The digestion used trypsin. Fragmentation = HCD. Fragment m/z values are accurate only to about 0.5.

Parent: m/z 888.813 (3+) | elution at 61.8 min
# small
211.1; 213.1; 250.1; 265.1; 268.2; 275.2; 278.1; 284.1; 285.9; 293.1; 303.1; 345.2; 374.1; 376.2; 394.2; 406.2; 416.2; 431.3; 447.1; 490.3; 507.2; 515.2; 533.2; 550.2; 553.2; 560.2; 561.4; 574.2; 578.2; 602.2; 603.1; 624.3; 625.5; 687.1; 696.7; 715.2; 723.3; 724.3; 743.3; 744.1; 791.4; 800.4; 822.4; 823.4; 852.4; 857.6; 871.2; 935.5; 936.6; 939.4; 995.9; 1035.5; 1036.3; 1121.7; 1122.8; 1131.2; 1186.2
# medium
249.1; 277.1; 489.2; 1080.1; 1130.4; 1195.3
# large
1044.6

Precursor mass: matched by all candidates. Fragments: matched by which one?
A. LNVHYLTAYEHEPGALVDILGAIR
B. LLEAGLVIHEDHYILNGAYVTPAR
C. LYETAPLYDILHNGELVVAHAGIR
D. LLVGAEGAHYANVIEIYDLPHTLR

Best fit: C

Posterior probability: 0.99
Labelled peaks: 345.2 is y3, 416.2 is y4, 553.2 is y5, 624.3 is y6, 723.3 is y7, 935.5 is y9, 687.1 is y13²⁺, 857.6 is y16²⁺, 939.4 is y17²⁺, 1044.6 is y19²⁺, 1130.4 is y21²⁺, 277.1 is b2, 406.2 is b3, 507.2 is b4, 578.2 is b5, 489.2 is b4-H2O, 560.2 is b5-H2O, 249.1 is a2, 1121.7 is y11 or y21-NH3²⁺, 625.5 is y6 M+1, 724.3 is y7 M+1, 936.6 is y9 M+1